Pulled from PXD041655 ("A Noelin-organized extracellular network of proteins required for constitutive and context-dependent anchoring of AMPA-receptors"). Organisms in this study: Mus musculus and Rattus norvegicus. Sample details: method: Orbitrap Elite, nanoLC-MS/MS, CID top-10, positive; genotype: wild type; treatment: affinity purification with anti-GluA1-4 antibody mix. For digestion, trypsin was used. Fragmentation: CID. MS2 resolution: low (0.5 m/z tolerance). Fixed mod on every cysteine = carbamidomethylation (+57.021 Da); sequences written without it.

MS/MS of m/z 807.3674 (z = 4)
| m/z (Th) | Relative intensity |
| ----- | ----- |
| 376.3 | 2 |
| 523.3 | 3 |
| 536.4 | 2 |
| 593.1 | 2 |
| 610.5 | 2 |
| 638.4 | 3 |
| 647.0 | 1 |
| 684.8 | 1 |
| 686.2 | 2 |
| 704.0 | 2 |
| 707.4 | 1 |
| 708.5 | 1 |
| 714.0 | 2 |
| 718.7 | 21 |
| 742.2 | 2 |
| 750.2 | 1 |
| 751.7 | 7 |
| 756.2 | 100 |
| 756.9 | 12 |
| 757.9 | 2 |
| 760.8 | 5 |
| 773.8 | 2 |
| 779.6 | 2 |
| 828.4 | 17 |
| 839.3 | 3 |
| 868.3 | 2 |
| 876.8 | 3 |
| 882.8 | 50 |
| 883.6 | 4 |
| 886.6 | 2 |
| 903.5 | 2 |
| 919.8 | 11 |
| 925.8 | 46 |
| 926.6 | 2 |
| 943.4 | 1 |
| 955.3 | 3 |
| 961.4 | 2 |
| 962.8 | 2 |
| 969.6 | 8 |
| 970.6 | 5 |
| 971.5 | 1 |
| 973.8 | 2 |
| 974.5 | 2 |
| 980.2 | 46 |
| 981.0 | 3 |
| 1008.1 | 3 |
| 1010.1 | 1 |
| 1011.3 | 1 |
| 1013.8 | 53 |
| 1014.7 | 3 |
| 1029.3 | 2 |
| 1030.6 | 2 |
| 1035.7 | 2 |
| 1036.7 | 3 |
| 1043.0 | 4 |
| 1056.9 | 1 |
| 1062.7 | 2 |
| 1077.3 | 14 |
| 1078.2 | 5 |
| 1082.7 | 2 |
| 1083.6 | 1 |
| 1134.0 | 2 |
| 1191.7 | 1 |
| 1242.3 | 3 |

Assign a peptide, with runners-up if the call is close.
TSTYEYTDIPFHNQYFHISMLDYNAR (99%)

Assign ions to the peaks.
y6++ (376.3) | y4+ (523.3) | y5+ (638.4) | y17+++ (718.7) | y18+++ (756.2) | b7-H2O+ or y20+++ (828.4) | y7+ or y21+++ (882.8) | y14++ (886.6) | y22-H2O+++ (919.8) | y22+++ (925.8) | y15++ (955.3) | b8+ (961.4) | y8+ (969.6) | y8+ 13C (970.6) | y23+++ (980.2) | y24+++ (1013.8) | y17++ (1077.3) | y18++ (1134.0)

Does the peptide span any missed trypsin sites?
There are none.

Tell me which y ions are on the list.
y4, y5, y6, y8, y14, y15, y17, y18, y22, y23 and y24.